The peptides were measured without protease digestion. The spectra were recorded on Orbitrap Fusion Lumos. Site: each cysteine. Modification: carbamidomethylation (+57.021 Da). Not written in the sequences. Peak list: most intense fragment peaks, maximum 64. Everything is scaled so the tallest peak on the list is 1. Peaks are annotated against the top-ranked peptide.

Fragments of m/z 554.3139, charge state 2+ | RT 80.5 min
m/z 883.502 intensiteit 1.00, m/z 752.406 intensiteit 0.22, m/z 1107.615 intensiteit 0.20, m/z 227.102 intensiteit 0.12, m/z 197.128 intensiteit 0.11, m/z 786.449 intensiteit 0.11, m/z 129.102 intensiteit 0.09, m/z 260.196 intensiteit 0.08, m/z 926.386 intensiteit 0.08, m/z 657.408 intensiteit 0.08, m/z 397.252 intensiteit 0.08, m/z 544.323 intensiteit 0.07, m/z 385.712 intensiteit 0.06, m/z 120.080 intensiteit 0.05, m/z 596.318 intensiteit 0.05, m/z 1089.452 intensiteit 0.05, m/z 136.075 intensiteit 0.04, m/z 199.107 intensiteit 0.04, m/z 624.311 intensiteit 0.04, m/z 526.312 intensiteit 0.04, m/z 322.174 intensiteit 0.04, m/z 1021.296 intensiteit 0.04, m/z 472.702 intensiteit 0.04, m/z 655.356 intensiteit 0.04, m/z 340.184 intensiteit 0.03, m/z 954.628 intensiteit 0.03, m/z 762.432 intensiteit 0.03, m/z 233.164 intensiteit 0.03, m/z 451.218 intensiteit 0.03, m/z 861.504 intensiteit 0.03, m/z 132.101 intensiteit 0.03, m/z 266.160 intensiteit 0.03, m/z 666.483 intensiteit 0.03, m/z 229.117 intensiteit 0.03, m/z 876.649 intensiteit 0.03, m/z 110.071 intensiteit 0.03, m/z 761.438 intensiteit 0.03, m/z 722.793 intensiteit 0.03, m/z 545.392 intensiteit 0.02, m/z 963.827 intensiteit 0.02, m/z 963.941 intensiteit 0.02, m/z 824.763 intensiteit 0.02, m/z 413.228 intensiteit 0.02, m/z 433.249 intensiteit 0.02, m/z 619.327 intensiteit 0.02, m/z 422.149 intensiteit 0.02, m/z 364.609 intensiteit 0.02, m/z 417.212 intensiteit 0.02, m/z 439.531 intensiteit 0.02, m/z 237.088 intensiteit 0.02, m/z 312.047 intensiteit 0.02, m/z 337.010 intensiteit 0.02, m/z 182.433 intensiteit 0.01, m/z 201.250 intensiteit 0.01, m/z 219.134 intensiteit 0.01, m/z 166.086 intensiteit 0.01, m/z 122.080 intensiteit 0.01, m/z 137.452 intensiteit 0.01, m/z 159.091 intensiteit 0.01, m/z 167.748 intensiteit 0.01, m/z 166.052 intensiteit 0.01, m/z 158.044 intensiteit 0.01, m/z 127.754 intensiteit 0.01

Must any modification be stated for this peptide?
Yes (cyclisation to pyroglutamate on the N-terminus).

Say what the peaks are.
132.101 = y1+; 260.196 = y2+; 397.252 = y3+; 544.323 = y4+; 657.408 = y5+; 786.449 = y6+; 883.502 = y7+; 322.174 = b3+; 451.218 = b4+; 526.312 = y4-H2O+; 433.249 = y7-H2O++; 197.128 = a2+; 1107.615 = parent+; 199.107 = internal PE-CO; 227.102 = internal PE; 266.160 = internal HK; 340.184 = internal LPE; 413.228 = internal FHK; 624.311 = internal PELFH; 752.406 = internal PELFHK; 110.071 = immonium H; 120.080 = immonium F

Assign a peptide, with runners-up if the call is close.
[Gln->pyro-Glu]-QLPELFHKI 0.99

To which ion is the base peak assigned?
m/z 883.502 represents y7+, namely the last 7 residues (PELFHKI), charge 1+.

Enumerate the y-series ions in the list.
y1, y2, y3, y4, y5, y6 and y7.

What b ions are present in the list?
b3 and b4.